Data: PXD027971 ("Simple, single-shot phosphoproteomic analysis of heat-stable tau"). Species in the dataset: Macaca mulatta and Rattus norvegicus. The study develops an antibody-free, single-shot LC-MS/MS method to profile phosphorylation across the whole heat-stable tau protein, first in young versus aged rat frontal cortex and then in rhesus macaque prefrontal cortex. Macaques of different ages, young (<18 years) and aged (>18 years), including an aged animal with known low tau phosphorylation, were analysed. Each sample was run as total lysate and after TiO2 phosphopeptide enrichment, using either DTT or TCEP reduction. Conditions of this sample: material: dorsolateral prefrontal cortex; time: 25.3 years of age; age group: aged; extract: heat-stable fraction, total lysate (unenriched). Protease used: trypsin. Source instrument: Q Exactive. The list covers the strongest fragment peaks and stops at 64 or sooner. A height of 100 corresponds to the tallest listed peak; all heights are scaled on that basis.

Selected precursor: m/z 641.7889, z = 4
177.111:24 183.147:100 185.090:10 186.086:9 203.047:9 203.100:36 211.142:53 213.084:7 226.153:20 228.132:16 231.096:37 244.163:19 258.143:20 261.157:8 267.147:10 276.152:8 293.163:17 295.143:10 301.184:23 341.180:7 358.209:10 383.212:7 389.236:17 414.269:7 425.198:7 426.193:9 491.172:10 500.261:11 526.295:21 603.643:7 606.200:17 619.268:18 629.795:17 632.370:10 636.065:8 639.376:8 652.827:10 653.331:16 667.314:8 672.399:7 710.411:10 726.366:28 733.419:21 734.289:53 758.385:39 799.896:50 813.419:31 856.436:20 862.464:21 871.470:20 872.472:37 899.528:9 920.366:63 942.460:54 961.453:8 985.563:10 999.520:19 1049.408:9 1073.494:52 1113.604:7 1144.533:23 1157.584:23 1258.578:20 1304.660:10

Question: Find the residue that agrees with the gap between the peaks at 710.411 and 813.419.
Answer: The interval measures 103.008 and matches cysteine (C), residue mass 103.009.

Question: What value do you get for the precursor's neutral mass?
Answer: By the relation M = (m/z − 1.00728) × 4, M is 2563.126 Da.

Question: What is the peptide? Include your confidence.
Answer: {"KPDYDDWESGLNAMECALHLEK": "near certain, 99%"}

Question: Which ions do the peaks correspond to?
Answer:
  226.153 b2
  258.143 y2-H2O
  276.152 y2
  341.180 b3
  389.236 y3
  491.172 int. PDYD
  526.295 y4
  606.200 int. PDYDD
  619.268 b5
  629.795 y11 2+
  639.376 y5
  710.411 y6
  734.289 b6
  813.419 y7
  920.366 b7
  942.460 y8
  1049.408 b8
  1073.494 y9
  1144.533 y10
  1258.578 y11

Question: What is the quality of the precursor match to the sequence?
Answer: The mass error is -3.7 ppm, as the calculated m/z is 641.7913.